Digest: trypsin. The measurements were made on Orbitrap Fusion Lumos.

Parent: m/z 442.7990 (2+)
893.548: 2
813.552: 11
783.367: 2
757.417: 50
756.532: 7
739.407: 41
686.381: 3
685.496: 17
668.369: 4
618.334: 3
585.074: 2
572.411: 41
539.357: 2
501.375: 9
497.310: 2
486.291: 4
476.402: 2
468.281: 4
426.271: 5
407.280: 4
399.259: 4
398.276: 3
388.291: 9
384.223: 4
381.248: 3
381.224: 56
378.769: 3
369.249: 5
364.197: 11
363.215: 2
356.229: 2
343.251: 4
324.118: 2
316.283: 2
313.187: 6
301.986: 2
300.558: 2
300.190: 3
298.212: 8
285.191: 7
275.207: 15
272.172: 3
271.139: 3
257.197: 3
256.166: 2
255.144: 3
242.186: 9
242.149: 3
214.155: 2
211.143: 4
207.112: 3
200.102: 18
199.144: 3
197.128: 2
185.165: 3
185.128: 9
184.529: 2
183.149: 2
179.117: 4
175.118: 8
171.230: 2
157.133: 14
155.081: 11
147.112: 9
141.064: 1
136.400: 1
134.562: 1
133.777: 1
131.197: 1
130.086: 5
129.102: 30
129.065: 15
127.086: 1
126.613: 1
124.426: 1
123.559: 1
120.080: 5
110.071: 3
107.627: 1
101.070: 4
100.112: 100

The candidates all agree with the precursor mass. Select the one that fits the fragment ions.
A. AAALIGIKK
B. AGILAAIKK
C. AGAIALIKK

Choose C, AGAIALIKK. Ion matches (b and y): 6 for A, 11 for B and 16 for C.

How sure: confident, 99%
Labelled peaks: 572.411 (y_5) | 129.102 (y_1-H2O) | 200.102 (b_3) | 685.496 (y_6) | 129.065 (b_2) | 275.207 (y_2) | 813.552 (y_8) | 501.375 (y_4) | 147.112 (y_1) | 388.291 (y_3) | 298.212 (int. IAL) | 756.532 (y_7) | 285.191 (a_4) | 313.187 (b_4) | 130.086 (y_1-NH3) | 369.249 (int. AIAL) | 343.251 (y_6^2) | 101.070 (a_2) | 384.223 (b_5) | 407.280 (y_8^2) | 242.149 (int. GAI) | 378.769 (y_7^2) | 257.197 (y_2-H2O) | 256.166 (int. AIA) | 497.310 (b_6) | 356.229 (a_5)